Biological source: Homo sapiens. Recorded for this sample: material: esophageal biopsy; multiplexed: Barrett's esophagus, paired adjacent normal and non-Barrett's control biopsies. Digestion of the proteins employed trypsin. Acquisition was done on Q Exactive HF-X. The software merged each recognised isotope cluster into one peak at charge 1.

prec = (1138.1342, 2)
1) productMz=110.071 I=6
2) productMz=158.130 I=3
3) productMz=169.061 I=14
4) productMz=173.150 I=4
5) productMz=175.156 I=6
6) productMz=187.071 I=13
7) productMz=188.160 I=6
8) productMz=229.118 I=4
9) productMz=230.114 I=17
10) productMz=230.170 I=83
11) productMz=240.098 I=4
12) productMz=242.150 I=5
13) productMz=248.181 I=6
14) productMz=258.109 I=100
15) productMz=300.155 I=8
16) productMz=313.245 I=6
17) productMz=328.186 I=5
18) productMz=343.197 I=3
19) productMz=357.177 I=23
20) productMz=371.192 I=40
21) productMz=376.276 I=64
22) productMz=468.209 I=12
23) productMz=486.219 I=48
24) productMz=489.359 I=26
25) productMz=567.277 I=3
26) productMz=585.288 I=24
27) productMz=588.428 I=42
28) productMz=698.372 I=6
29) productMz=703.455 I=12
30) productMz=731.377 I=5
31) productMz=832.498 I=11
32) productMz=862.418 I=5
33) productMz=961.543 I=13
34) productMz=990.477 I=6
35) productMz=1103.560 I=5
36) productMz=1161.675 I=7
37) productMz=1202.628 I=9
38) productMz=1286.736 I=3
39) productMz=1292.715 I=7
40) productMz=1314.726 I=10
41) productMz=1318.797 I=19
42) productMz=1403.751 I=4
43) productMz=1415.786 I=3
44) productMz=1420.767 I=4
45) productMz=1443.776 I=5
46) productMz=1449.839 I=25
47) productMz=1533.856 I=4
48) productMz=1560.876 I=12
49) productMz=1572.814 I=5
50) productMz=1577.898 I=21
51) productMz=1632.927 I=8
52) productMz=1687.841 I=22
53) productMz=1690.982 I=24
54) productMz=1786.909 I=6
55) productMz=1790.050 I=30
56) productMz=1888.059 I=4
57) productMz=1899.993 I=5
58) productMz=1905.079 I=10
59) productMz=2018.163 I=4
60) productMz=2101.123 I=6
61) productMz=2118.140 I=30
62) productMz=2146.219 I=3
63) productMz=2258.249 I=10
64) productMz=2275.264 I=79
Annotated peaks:
ion	m/z
b2-H2O	169.061
b2	187.071
int. LD	229.118
a3	230.114
whole tag	230.170
b3-H2O	240.098
int. LQ	242.150
b3	258.109
int. ALD	300.155
int. LDV	328.186
a4	343.197
int. GALD	357.177
b4	371.192
y1	376.276
b5-H2O	468.209
b5	486.219
y2	489.359
b6-H2O	567.277
b6	585.288
y3	588.428
b7	698.372
y4	703.455
int. K[+229.1629]EED	731.377
y5	832.498
y6	961.543
a10	1286.736
b10	1314.726
y7	1318.797
a11	1415.786
b11	1443.776
y8	1449.839
y9-NH3	1560.876
b12	1572.814
y9	1577.898
b13	1687.841
y10	1690.982
b14	1786.909
y11	1790.050
y12-NH3	1888.059
b15	1899.993
y12	1905.079
y13	2018.163
y15	2146.219
p	2275.264
Interpretation: [+42.0106]-SGALDVLQMK[+229.1629]EEDVLK[+229.1629] (almost certain)
Precursor error: -0.4 ppm; Share of listed intensity explained: 86%; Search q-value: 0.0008; Residues the ladder does not order: none